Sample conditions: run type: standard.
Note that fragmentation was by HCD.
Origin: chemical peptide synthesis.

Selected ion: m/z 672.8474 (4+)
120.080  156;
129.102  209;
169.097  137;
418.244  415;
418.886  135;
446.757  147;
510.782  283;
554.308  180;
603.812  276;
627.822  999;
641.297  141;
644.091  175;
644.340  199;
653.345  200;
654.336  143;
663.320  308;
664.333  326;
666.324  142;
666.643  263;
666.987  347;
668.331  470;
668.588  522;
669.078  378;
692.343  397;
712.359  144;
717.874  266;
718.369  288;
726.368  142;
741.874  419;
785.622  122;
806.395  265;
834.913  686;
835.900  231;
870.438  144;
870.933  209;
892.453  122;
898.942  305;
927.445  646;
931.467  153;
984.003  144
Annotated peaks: 169.10 (PA internal); 418.24 (b8^2); 418.89 (y13^3); 446.76 (b9^2); 510.78 (b11^2); 554.31 (b5); 603.81 (b13^2); 627.82 (y13^2); 644.09 (y27^4); 644.34 (b14-H2O^2); 653.35 (b14^2); 668.33 (parent-H2O^4); 668.59 (parent-NH3^4); 692.34 (y14^2); 712.36 (y23^3); 717.87 (b15^2); 718.37 (b15^2 M+1); 741.87 (y15^2); 806.40 (y16^2); 834.91 (y17^2); 870.44 (y18^2); 870.93 (y18^2 M+1); 898.94 (y19^2); 927.45 (y20^2); 984.00 (y21^2)
Peptide: DRGPKPALGGAGEVEPGGMAASPTGRPR
Certainty: 90%
Modifications: none; Precursor error: +1.6 ppm; Intensity explained: 72%; Measured neutral mass: 2687.360 Da